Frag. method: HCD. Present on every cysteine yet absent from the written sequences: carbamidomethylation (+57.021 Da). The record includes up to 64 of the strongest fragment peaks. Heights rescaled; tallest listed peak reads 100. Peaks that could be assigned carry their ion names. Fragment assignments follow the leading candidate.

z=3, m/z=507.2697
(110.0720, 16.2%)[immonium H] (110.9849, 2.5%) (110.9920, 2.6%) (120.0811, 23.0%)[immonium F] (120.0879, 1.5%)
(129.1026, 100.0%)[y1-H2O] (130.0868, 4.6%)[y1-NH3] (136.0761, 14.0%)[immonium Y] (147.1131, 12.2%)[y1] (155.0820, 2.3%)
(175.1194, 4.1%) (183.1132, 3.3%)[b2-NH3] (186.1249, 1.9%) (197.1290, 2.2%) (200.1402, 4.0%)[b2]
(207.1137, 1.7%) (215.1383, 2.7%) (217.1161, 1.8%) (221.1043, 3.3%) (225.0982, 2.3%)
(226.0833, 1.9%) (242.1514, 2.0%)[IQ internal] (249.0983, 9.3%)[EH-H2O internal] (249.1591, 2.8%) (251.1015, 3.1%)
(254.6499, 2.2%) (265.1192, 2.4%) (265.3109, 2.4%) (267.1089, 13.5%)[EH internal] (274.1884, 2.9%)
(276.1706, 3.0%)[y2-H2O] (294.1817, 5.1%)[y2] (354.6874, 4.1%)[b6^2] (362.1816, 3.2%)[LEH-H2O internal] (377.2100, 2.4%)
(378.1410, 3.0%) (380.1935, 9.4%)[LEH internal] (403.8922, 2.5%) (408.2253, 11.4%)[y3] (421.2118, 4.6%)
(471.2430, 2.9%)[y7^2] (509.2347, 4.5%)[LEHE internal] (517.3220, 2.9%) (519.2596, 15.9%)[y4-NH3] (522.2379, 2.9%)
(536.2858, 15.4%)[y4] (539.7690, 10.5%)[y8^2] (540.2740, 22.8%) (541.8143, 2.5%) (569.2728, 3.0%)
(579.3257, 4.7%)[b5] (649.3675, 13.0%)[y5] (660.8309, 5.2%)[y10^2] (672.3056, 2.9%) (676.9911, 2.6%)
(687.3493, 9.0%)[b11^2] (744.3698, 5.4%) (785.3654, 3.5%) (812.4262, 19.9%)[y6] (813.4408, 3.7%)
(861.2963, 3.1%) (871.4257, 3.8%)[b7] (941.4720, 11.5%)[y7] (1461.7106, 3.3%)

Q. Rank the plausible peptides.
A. AKLEHEYIQNFK (high, 99%)